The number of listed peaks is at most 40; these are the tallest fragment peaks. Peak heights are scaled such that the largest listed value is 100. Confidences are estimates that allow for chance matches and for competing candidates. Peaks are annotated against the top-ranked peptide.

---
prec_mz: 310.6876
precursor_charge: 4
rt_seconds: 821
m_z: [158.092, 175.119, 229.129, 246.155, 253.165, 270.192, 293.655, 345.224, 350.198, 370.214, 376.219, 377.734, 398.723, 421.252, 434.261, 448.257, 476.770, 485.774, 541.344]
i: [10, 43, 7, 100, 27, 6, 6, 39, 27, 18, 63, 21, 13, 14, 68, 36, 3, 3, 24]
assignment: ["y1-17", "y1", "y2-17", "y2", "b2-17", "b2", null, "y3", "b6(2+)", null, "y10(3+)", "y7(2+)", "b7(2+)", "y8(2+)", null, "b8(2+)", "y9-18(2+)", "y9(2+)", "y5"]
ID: LRESGRPVVAR
Est. probability: 99%
Modified residues: none
Error: +0.4 ppm
Matched intensity: 83%
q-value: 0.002
Neutral mass: 1238.721 Da
Order taken from the database: G5-R6

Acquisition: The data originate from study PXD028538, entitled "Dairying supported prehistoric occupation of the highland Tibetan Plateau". Conditions of this sample: extract: SP3 protein extraction, tryptic peptides. The proteins were cleaved with trypsin. MS instrument: Q Exactive.